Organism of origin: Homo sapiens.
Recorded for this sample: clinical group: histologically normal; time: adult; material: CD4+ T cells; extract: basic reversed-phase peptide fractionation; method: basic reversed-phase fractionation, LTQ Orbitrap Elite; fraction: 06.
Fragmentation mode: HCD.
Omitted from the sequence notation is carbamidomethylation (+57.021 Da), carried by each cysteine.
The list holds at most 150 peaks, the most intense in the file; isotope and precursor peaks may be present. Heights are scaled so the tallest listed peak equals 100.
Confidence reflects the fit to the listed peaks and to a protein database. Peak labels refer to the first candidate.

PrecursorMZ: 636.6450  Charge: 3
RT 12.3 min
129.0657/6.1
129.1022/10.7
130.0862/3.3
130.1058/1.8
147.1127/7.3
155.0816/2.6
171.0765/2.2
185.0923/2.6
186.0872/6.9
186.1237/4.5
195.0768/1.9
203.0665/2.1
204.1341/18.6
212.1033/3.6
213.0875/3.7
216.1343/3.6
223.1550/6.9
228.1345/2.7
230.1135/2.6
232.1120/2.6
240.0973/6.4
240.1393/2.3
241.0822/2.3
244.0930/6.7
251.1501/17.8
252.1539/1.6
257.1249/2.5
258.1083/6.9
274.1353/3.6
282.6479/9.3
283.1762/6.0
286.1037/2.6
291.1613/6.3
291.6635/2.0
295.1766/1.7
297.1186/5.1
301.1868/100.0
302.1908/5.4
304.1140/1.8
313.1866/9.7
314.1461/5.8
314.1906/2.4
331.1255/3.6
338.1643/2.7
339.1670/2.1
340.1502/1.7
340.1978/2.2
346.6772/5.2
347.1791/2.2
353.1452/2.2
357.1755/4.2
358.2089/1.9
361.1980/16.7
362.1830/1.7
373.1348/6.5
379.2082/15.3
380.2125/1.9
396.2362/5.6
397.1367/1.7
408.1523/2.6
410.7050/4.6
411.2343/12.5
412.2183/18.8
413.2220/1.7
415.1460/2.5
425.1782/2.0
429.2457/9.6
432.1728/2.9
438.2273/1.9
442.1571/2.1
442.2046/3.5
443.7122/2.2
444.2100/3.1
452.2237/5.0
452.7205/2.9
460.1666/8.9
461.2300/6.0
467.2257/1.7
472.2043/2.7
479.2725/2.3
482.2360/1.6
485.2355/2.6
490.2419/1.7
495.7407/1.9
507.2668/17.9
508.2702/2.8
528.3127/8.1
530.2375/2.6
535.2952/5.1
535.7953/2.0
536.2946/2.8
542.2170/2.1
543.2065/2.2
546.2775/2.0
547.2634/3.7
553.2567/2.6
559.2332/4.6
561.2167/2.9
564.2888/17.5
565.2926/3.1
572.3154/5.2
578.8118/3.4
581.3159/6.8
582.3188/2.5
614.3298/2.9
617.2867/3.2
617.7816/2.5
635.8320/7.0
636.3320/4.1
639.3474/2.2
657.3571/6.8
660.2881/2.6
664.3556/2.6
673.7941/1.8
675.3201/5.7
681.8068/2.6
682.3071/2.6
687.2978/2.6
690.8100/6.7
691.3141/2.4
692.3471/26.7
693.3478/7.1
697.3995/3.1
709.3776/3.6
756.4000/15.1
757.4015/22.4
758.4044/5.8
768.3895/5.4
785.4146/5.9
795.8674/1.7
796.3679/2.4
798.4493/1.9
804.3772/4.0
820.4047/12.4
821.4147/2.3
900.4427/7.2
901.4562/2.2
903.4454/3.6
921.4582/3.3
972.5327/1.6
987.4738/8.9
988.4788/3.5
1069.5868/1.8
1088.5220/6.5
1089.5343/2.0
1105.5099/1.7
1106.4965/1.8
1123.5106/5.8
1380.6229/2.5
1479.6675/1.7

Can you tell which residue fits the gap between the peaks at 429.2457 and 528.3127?
The distance between the peaks is 99.0670, which fits the residue mass of valine (V), 99.0684.

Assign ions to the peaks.
147.1127  y1
204.1341  y2
301.1868  y3
429.2457  y4
528.3127  y5
657.3571  y6
785.4146  y7
900.4427  y8
987.4738  y9
1088.5220  y10
251.1501  b2
379.2082  b3
507.2668  b4
564.2888  b5
282.6479  b5²⁺
692.3471  b6
346.6772  b6²⁺
820.4047  b7
410.7050  b7²⁺
921.4582  b8
461.2300  b8²⁺
1123.5106  b10
1380.6229  b12
690.8100  b12²⁺
804.3772  b14²⁺
129.1022  y1-H2O
130.0862  y1-NH3
186.1237  y2-H2O
283.1762  y3-H2O
411.2343  y4-H2O
412.2183  y4-NH3
639.3474  y6-H2O
768.3895  y7-NH3
485.2355  y9-H2O²⁺
361.1980  b3-H2O
362.1830  b3-NH3
490.2419  b4-NH3
546.2775  b5-H2O
547.2634  b5-NH3
274.1353  b5-NH3²⁺
675.3201  b6-NH3
338.1643  b6-NH3²⁺
903.4454  b8-H2O
452.2237  b8-H2O²⁺
495.7407  b9-H2O²⁺
1105.5099  b10-H2O
553.2567  b10-H2O²⁺
617.2867  b11-H2O²⁺
681.8068  b12-H2O²⁺
795.8674  b14-NH3²⁺
223.1550  a2
479.2725  a4
536.2946  a5
664.3556  a6
155.0816  internal PG
186.0872  internal QG
203.0665  internal SD
212.1033  internal QT-H2O
228.1345  internal VQ
230.1135  internal QT
240.0973  internal QE-H2O
244.0930  internal DQ
257.1249  internal QQ
258.1083  internal QE
286.1037  internal TSD-H2O
304.1140  internal TSD
314.1461  internal QQG
331.1255  internal SDQ
339.1670  internal QEV-H2O
357.1755  internal QEV
373.1348  internal DQE
432.1728  internal QTSD
442.2046  internal QQGQ
460.1666  internal SDQE
472.2043  internal DQEV
130.1058  y1-H2O iso1
252.1539  b2 iso1
302.1908  y3 iso1
347.1791  b6²⁺ iso1
380.2125  b3 iso1
413.2220  y4-NH3 iso1
508.2702  b4 iso1
565.2926  b5 iso1
682.3071  b12-H2O²⁺ iso1
691.3141  b12²⁺ iso1
693.3478  b6 iso1
796.3679  b14-NH3²⁺ iso1
821.4147  b7 iso1
988.4788  y9 iso1
1089.5343  y10 iso1

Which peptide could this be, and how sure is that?
HLQQGQQTSDQEVQPGK
Confidence: almost certain, 99%

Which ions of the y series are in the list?
y1, y2, y3, y4, y5, y6, y7, y8, y9 and y10.

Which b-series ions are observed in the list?
b2, b3, b4, b5, b6, b7, b8, b10, b12 and b14.

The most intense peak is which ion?
mz=301.1868; ion=y3; description=the last 3 residues (PGK), charge 1+

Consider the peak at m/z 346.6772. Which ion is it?
m/z 346.6772 is b6²⁺: the first 6 residues (HLQQGQ), charge 2+.